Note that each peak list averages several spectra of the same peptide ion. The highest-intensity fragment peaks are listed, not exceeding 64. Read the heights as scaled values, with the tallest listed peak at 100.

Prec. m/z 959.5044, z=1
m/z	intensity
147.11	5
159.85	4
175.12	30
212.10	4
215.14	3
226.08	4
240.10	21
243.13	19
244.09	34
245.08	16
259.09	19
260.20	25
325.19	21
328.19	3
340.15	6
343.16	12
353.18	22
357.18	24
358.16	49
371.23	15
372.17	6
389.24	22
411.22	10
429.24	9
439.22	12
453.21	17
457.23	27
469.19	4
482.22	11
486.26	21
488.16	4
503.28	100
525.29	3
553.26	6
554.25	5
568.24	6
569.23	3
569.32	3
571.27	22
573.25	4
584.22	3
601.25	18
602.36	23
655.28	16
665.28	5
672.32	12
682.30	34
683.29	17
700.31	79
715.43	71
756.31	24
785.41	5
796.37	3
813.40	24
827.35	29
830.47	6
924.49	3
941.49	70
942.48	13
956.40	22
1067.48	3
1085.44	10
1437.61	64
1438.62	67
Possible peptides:
  EDLVNEIK (99%)
Modifications: none; Calculated mass: 958.4971 Da; Intensity explained: 63%; Stretches of unproven order: none
Fragment annotation: 147.11 y1, 215.14 int EI-CO, 226.08 int NE-H2O, 243.13 int EI, 244.09 int NE, 245.08 b2, 260.20 y2, 328.19 int DLV, 343.16 int VNE, 357.18 int NEI, 358.16 b3, 371.23 y3-H2O, 389.24 y3, 429.24 a4, 439.22 b4-H2O, 457.23 b4, 486.26 y4-NH3, 503.28 y4, 553.26 b5-H2O, 554.25 b5-NH3, 571.27 b5, 602.36 y5, 672.32 a6, 682.30 b6-H2O, 683.29 b6-NH3, 700.31 b6, 715.43 y6, 785.41 a7, 796.37 b7-NH3, 813.40 b7, 830.47 y7, 941.49 parent-H2O, 942.48 parent-NH3

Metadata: The sample was prepared from Escherichia coli. The peptide ions were fragmented by HCD.